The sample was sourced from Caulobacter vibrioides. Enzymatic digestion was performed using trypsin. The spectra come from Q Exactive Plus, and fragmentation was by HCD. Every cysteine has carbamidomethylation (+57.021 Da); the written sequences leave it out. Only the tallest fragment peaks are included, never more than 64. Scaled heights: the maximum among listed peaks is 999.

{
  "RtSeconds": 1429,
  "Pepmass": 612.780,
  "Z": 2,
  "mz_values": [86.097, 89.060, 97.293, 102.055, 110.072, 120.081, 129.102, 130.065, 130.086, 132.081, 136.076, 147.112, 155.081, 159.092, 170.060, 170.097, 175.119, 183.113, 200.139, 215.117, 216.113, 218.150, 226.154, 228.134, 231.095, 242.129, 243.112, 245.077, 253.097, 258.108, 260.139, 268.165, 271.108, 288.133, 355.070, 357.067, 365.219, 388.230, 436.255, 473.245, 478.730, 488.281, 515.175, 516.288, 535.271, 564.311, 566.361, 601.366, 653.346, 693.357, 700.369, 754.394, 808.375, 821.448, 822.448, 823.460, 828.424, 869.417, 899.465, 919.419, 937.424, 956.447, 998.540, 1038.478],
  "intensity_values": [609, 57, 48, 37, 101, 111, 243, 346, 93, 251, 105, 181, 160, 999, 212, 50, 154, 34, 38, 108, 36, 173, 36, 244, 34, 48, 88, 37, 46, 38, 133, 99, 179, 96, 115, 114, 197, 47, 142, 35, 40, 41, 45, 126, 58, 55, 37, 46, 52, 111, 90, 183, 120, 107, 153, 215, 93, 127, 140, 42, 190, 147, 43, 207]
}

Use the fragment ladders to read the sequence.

The uncharged mass of the precursor at m/z 612.780 (2+) is 1223.545 Da.

Reading from the C-terminal end, the y series starts at water plus a proton (19.018):
y1 147.112: +128.094 = K
y2 218.150: +71.038 = A
y3 365.219: +147.069 = F
y4 436.255: +71.036 = A
y5 564.311: +128.056 = Q
y6 693.357: +129.046 = E
y7 808.375: +115.018 = D
y8 937.424: +129.049 = E
y9 1038.478: +101.054 = T
Between the last y ion and the whole peptide (MH+): 186.07 = W

Calculated mass 1223.546 Da; matched peptide WTEDEQAFAK.

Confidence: 0.99
Ions assigned: imm. E (102.055), imm. F (120.081), y1-H2O+ (129.102), y1-NH3+ (130.086), y1+ (147.112), imm. W (159.092), y2-H2O+ (200.139), y2+ (218.150), a2+ (260.139), b2+ (288.133), y3+ (365.219), y4+ (436.255), y5+ (564.311), y6+ (693.357), y7+ (808.375), y8-H2O+ (919.419), y8+ (937.424), y9+ (1038.478)